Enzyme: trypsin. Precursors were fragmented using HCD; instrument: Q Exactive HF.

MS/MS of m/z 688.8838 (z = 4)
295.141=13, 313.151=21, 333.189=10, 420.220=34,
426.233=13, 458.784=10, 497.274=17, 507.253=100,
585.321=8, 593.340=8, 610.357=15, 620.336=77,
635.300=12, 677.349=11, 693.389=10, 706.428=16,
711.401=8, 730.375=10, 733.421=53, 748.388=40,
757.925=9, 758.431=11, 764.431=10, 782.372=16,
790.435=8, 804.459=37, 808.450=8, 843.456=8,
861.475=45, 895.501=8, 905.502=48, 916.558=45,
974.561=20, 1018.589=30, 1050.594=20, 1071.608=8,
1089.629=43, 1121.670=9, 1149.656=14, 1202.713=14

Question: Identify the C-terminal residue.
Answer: R = arginine.

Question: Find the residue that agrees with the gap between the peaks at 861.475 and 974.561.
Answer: That is a gap of 113.086, so it matches leucine or isoleucine (L/I) (residue mass 113.084).

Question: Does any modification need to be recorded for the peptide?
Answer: No modifications to list.

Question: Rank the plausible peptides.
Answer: IALTDAYLLYTPSQIALTAILSSASR
Confidence in the match: 99%
Close rivals: none found

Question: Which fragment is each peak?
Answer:
* 295.141 = int PSQ-18
* 313.151 = int PSQ
* 333.189 = y3
* 420.220 = y4
* 426.233 = int PSQI
* 497.274 = int PSQIA
* 507.253 = y5
* 585.321 = b6
* 593.340 = y12-17^2+
* 610.357 = int PSQIAL
* 620.336 = y6
* 730.375 = b7-18
* 733.421 = y7
* 748.388 = b7
* 757.925 = y15^2+
* 758.431 = y15^2+ isotope
* 804.459 = y8
* 808.450 = y16^2+
* 843.456 = b8-18
* 861.475 = b8
* 905.502 = y9
* 974.561 = b9
* 1018.589 = y10
* 1071.608 = y11-18
* 1089.629 = y11
* 1202.713 = y12